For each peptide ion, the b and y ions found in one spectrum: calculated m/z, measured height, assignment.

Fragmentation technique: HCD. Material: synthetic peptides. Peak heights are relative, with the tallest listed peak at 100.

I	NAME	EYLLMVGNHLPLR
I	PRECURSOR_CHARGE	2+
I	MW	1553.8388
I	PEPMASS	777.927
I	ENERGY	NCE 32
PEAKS
ion at 175.119, 13.0 = y1+; ion at 288.203, 2.0 = y2+; ion at 293.113, 78.0 = b2+; ion at 375.224, 1.0 = y6++; ion at 385.256, 55.0 = y3+;
ion at 403.735, 5.0 = y7++; ion at 406.197, 52.0 = b3+; ion at 453.269, 11.0 = y8++; ion at 498.340, 17.0 = y4+; ion at 518.790, 15.0 = y9++;
ion at 519.281, 19.0 = b4+; ion at 575.332, 19.0 = y10++; ion at 631.874, 13.0 = y11++; ion at 635.399, 13.0 = y5+; ion at 650.322, 6.0 = b5+;
ion at 713.405, 2.0 = y12++; ion at 749.442, 14.0 = y6+; ion at 806.463, 98.0 = y7+; ion at 905.532, 79.0 = y8+; ion at 1036.572, 100.0 = y9+;
ion at 1057.514, 7.0 = b9+; ion at 1149.656, 55.0 = y10+; ion at 1170.598, 5.0 = b10+; ion at 1262.740, 18.0 = y11+
END

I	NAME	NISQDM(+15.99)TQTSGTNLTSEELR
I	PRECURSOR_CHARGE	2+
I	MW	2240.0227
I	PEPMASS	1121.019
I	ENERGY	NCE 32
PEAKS
ion at 175.119, 31.0 = y1+; ion at 228.134, 52.0 = b2+; ion at 288.203, 43.0 = y2+; ion at 315.166, 8.0 = b3+; ion at 417.246, 25.0 = y3+;
ion at 546.288, 23.0 = y4+; ion at 558.252, 11.0 = b5+; ion at 633.320, 71.0 = y5+; ion at 705.287, 8.0 = b6+; ion at 734.368, 75.0 = y6+;
ion at 806.335, 8.0 = b7+; ion at 847.452, 33.0 = y7+; ion at 934.393, 10.0 = b8+; ion at 961.495, 41.0 = y8+; ion at 1035.441, 8.0 = b9+;
ion at 1062.543, 25.0 = y9+; ion at 1119.564, 75.0 = y10+; ion at 1206.596, 100.0 = y11+; ion at 1307.644, 100.0 = y12+; ion at 1435.702, 41.0 = y13+;
ion at 1536.750, 33.0 = y14+; ion at 1683.785, 8.0 = y15+; ion at 1798.812, 9.0 = y16+
END

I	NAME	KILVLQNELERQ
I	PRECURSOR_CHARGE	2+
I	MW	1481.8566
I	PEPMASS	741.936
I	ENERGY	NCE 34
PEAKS
ion at 147.076, 13.6 = y1+; ion at 242.186, 18.5 = b2+; ion at 303.178, 22.2 = y2+; ion at 355.270, 21.0 = b3+; ion at 432.220, 8.6 = y3+;
ion at 454.339, 18.5 = b4+; ion at 515.270, 2.5 = y8++; ion at 545.304, 17.3 = y4+; ion at 567.423, 8.6 = b5+; ion at 621.346, 1.2 = y10++;
ion at 668.901, 4.9 = b11++; ion at 674.347, 11.1 = y5+; ion at 695.481, 1.2 = b6+; ion at 788.390, 42.0 = y6+; ion at 916.448, 56.8 = y7+;
ion at 1029.532, 100.0 = y8+; ion at 1128.601, 60.5 = y9+; ion at 1180.694, 1.2 = b10+; ion at 1241.685, 81.5 = y10+; ion at 1354.769, 18.5 = y11+
END

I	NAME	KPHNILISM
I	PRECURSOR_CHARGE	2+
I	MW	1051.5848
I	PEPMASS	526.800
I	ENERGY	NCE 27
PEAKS
ion at 150.058, 35.0 = y1+; ion at 226.155, 14.0 = b2+; ion at 237.090, 100.0 = y2+; ion at 295.674, 4.0 = b5++; ion at 350.174, 7.0 = y3+;
ion at 352.216, 33.0 = b6++; ion at 363.214, 3.0 = b3+; ion at 408.758, 27.0 = b7++; ion at 452.274, 23.0 = b8++; ion at 463.258, 3.0 = y4+;
ion at 477.257, 2.0 = b4+; ion at 576.343, 2.0 = y5+; ion at 590.341, 14.0 = b5+; ion at 703.425, 53.0 = b6+; ion at 816.509, 82.0 = b7+;
ion at 827.444, 6.0 = y7+; ion at 903.541, 16.0 = b8+
END

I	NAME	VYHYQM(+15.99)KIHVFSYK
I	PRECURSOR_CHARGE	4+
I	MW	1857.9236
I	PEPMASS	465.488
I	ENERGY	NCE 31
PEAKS
ion at 147.113, 73.9 = y1+; ion at 199.108, 2.3 = y3++; ion at 263.139, 12.5 = b2+; ion at 310.176, 36.4 = y2+; ion at 322.176, 4.5 = y5++;
ion at 390.706, 39.8 = y6++; ion at 397.208, 63.6 = y3+; ion at 400.198, 44.3 = b3+; ion at 406.203, 3.4 = b9+++; ion at 447.248, 13.6 = y7++;
ion at 487.252, 9.1 = y11+++; ion at 511.295, 5.7 = y8++; ion at 532.938, 100.0 = y12+++; ion at 544.277, 94.3 = y4+; ion at 584.813, 12.5 = y9++;
ion at 587.292, 85.2 = y13+++; ion at 608.800, 34.1 = b9++; ion at 643.345, 50.0 = y5+; ion at 648.842, 3.4 = y10++; ion at 691.320, 3.4 = b5+;
ion at 730.374, 51.1 = y11++; ion at 731.869, 11.4 = b11++; ion at 775.385, 4.5 = b12++; ion at 780.404, 48.9 = y6+; ion at 798.903, 3.4 = y12++;
ion at 893.488, 15.9 = y7+; ion at 1021.583, 3.4 = y8+
END

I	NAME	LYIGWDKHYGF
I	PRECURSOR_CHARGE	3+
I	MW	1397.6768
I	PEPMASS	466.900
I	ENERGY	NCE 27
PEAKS
ion at 166.086, 46.0 = y1+; ion at 223.108, 11.0 = y2+; ion at 277.155, 30.0 = b2+; ion at 386.171, 6.0 = y3+; ion at 476.719, 15.0 = y7++;
ion at 505.230, 60.0 = y8++; ion at 523.230, 9.0 = y4+; ion at 561.772, 100.0 = y9++; ion at 643.304, 52.0 = y10++; ion at 651.325, 10.0 = y5+;
ion at 766.352, 16.0 = y6+; ion at 952.431, 9.0 = y7+; ion at 1009.453, 43.0 = y8+; ion at 1122.537, 2.0 = y9+
END